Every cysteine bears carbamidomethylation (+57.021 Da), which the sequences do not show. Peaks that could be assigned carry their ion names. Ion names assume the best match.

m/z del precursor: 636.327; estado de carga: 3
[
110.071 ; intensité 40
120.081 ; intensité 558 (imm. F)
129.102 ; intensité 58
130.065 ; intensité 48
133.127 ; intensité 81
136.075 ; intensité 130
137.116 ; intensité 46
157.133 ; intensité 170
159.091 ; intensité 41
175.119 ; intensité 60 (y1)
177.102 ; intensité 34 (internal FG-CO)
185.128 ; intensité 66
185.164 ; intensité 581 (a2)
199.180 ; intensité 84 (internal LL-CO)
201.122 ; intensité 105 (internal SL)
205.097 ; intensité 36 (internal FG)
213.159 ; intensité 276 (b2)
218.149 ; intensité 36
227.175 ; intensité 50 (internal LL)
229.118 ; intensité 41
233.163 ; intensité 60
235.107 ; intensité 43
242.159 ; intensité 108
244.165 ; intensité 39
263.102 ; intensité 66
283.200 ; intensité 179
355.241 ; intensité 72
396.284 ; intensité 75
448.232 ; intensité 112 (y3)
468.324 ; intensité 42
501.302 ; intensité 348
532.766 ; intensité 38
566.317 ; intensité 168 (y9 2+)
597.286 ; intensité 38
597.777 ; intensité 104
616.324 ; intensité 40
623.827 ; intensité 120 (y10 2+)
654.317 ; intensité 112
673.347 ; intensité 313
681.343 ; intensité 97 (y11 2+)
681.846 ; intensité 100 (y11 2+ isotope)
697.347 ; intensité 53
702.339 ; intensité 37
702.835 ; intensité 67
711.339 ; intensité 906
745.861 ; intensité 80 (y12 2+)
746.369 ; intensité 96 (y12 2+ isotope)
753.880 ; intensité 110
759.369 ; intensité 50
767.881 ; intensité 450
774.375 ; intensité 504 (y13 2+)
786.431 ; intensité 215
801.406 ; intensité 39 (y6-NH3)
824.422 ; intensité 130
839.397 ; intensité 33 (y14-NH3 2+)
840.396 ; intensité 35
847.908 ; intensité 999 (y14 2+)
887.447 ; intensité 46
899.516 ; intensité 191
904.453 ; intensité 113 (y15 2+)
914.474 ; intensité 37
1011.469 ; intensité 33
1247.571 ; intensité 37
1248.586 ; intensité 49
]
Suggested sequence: VLFGEDDSLLRVDCIR (high, 99%)
PTMs: only the fixed ones
Elemental formula: C82H135N23O27S
Matched intensity: 47%
Bond coverage: 9 of 15
Taxon: Homo sapiens
Neutral mass: 1905.959 Da
Order taken from the database: S8-D13, C14-I15

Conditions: organism=Homo sapiens. Conditions of this sample: extract: whole proteome; method: triplex SILAC (light/medium/heavy), basic reversed-phase fractionation, Q Exactive; silac mix: light lenalidomide 1 uM, medium lenalidomide 10 uM, heavy DMSO; fraction: 14. The sample was digested using trypsin. Precursor fragmentation: HCD.